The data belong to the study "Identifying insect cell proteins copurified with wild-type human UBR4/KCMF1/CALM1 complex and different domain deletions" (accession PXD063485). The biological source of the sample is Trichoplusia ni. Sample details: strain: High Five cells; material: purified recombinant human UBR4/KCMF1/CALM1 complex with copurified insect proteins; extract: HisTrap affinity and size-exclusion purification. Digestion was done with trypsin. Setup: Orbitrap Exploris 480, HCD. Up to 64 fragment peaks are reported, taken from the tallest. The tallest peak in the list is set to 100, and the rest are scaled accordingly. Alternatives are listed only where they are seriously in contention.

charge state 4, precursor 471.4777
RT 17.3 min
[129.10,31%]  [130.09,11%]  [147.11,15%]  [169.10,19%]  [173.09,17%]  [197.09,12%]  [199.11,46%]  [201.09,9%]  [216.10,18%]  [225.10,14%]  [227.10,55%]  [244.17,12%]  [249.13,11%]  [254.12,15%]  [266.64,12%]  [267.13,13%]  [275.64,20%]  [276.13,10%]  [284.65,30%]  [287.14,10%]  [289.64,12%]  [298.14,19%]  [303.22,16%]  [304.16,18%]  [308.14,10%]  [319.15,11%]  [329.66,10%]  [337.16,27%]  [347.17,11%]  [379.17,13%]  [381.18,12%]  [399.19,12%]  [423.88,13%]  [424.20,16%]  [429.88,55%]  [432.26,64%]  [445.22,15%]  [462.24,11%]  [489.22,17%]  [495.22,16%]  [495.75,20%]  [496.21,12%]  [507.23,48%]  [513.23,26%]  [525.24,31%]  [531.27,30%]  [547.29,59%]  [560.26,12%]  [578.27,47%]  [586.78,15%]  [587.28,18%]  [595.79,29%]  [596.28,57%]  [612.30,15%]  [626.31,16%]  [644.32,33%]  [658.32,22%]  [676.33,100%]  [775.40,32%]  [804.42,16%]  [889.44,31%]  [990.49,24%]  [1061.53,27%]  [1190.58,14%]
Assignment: AQHSTAPEATNVEDERK (high)
Chemical formula: C76H123N25O31; Monoisotopic mass: 1881.8817 Da; Precursor error: +0.0 ppm; Bonds covered: 14 of 16; Neutral mass: 1881.882 Da
Fragment ions:
147.11,y1
303.22,y2
432.26,y3
547.29,y4
676.33,y5
775.40,y6
889.44,y7
445.22,y7 2+
990.49,y8
495.75,y8 2+
1061.53,y9
531.27,y9 2+
1190.58,y10
595.79,y10 2+
644.32,y11 2+
429.88,y11 3+
337.16,b3
424.20,b4
525.24,b5
596.28,b6
347.17,b7 2+
129.10,y1-H2O
130.09,y1-NH3
658.32,y5-H2O
329.66,y5-H2O 2+
586.78,y10-H2O 2+
319.15,b3-H2O
507.23,b5-H2O
254.12,b5-H2O 2+
578.27,b6-H2O
289.64,b6-H2O 2+
489.22,b10-NH3 2+
169.10,int(AP)
173.09,int(TA)
199.11,int(PE-CO)
201.09,int(EA)
216.10,int(TN)
225.10,int(HS)
227.10,int(PE)
287.14,int(ATN)
298.14,int(APE)
399.19,int(TAPE)
513.23,int(PEATN)
612.30,int(PEATNV)
587.28,y10-H2O 2+ isotope